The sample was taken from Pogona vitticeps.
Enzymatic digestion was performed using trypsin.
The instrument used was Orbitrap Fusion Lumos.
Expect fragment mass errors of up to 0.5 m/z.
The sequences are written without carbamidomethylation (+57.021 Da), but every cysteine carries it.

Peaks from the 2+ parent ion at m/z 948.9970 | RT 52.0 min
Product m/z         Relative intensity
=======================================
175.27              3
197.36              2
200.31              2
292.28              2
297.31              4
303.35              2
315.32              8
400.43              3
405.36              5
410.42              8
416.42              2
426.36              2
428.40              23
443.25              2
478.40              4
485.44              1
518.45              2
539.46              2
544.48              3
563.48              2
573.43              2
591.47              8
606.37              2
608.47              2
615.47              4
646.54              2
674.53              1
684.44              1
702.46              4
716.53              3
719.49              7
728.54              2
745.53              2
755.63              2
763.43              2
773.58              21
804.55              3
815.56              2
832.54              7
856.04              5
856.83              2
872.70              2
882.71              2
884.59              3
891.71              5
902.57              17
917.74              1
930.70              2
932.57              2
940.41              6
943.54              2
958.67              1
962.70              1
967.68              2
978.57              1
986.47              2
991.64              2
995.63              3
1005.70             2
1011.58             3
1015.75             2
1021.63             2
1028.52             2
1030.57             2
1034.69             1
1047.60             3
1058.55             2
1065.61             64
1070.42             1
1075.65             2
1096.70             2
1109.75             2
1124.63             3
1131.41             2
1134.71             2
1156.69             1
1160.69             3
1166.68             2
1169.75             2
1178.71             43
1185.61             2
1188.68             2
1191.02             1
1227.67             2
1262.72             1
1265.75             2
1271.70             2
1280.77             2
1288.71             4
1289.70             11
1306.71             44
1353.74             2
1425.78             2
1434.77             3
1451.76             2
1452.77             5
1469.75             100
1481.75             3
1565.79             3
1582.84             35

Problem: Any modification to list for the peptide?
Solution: None to report.

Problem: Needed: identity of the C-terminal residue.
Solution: That is arginine (R).

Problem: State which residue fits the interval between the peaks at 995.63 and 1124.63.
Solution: The peaks are 129.00 apart, matching glutamate (E) with residue mass 129.04.

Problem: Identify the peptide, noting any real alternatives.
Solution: DAKIYQIYEGTAQIQR, 99%

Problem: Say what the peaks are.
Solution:
ion	m/z
y1	175.27
y3	416.42
y4	544.48
y5	615.47
y6	716.53
y7	773.58
y8	902.57
y9	1065.61
y10	1178.71
y11	1306.71
y12	1469.75
y13	1582.84
y14^2	856.04
y15^2	891.71
b3	315.32
b4	428.40
b5	591.47
b6	719.49
b7	832.54
b8	995.63
b9	1124.63
b13	1481.75
y8-18	884.59
y9-18	1047.60
y10-18	1160.69
y11-18	1288.71
y11-17	1289.70
y12-17	1452.77
b3-18	297.31
b4-18	410.42
b6-17	702.46
b7-17	815.56
a4	400.43
a5	563.48
a7	804.55
a8	967.68

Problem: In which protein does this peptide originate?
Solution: Medium-chain specific acyl-CoA dehydrogenase, mitochondrial (ACADM, A0A6J0TTM5), residues 394 to 409.

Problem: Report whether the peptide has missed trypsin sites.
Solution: 1: after K3.

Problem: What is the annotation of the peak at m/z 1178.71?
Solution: mz=1178.71; ion=y10; description=the last 10 residues (IYEGTAQIQR), charge 1+

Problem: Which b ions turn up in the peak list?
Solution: b3, b4, b5, b6, b7, b8, b9 and b13.